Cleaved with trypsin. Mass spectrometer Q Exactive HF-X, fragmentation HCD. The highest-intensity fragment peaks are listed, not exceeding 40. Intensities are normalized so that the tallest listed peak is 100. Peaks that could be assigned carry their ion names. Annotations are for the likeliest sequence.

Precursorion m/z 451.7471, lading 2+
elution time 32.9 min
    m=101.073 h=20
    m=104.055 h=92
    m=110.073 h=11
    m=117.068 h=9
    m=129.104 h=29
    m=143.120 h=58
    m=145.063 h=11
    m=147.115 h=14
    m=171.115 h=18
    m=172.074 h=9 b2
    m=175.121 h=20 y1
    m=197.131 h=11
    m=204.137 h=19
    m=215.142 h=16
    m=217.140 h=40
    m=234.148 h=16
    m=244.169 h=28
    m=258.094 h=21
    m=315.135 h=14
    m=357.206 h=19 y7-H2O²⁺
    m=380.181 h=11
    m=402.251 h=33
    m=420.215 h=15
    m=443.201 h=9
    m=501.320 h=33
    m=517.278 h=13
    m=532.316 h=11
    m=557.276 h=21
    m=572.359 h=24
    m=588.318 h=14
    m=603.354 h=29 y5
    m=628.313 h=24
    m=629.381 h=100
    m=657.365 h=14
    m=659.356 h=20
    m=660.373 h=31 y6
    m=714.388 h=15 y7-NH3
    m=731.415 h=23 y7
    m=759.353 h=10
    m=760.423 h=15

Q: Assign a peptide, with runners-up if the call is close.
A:
  NGAGSDLIR, very likely
Apparently also in the isolation window: ELAADNIR/2 at m/z 451.25, with y3 402.251, y4 517.278, y5 588.318, y6 659.356